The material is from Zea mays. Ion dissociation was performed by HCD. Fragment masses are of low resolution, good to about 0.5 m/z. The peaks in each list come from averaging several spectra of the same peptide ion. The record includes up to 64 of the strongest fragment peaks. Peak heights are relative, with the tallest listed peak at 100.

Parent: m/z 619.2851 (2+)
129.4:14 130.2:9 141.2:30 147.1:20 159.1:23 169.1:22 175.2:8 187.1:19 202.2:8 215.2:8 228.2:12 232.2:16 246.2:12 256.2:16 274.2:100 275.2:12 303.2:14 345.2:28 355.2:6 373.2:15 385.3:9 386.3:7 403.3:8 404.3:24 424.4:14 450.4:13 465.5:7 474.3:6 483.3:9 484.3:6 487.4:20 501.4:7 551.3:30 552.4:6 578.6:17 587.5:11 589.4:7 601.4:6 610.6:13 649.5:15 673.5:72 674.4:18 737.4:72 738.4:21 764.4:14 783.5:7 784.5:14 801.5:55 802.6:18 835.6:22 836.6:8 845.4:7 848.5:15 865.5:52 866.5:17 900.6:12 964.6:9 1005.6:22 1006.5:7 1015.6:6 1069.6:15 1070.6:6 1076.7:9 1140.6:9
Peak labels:
y1 +R: 175.2
y2 +G: 232.2
y3 +A: 303.2
y4 +T: 404.3
y5 +M[Oxidation]: 551.3
y6 +W: 737.4
y7 +Q: 865.5
y8 +V: 964.6
b3 +TGD: 274.2
b4 +V: 373.2
b5 +Q: 501.4
b9: 1006.5
y2-NH3: 215.2
y7-NH3: 848.5
b2-H2O: 141.2
b3-H2O: 256.2
b4-H2O: 355.2
b5-H2O: 483.3
a3: 246.2
a4: 345.2
parent-H2O²⁺: 610.6
y5 iso1: 552.4
y6 iso1: 738.4
y7 iso1: 866.5
Sequence: TGDVQWM[Oxidation]TAGR (confident, 98%)
Modified residues: oxidation on M7
Monoisotopic mass: 1236.5557 Da
Intensity explained: 47%
Bond coverage: 8 of 10